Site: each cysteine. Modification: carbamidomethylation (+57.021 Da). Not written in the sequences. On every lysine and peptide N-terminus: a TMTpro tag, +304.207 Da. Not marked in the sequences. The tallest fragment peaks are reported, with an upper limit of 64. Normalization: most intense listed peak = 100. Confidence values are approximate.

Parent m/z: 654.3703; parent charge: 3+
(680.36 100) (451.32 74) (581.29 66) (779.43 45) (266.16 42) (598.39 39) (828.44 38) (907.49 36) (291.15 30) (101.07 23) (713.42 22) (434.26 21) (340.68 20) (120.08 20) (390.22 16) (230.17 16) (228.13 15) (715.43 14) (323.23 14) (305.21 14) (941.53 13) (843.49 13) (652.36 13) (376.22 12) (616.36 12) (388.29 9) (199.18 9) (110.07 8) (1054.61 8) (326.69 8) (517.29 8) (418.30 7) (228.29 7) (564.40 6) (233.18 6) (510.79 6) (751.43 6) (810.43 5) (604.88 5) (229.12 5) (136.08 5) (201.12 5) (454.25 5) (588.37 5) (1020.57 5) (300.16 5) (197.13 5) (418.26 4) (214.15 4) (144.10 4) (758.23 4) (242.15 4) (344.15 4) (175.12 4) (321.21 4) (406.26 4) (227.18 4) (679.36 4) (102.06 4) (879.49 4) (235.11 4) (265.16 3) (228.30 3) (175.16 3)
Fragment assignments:
451.32  y1
598.39  y2
713.42  y3
828.44  y4
941.53  y5
1054.61  y6
434.26  b1
581.29  b2
680.36  b3
779.43  b4
907.49  b5
1020.57  b6
810.43  y4-H2O
517.29  b2-CH4SO
616.36  b3-CH4SO
715.43  b4-CH4SO
843.49  b5-CH4SO
406.26  a1
652.36  a3
751.43  a4
879.49  a5
199.18  int LL-CO
201.12  int LD-CO
214.15  int QL-CO
227.18  int LL
228.13  int VQ
229.12  int LD
242.15  int QL
344.15  int LDD
101.07  Q immonium
102.06  E immonium
120.08  F immonium
305.21  intact tag
Matches: {"EM(+15.99)VVQLLDDFK": "99%"}
Precursor mass error: +2.8 ppm; Matched intensity: 71%; Protein: SRSF protein kinase 1 (SRPK1, Q96SB4); Precursor neutral mass: 1960.089 Da; Residues the ladder does not order: none

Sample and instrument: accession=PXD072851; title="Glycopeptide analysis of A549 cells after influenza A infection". Recorded for this sample: organism: Homo sapiens; influenza A virus; strain: A549; material: cells; fraction: F13. Peptides were produced with trypsin as the protease. The fragmentation method was HCD.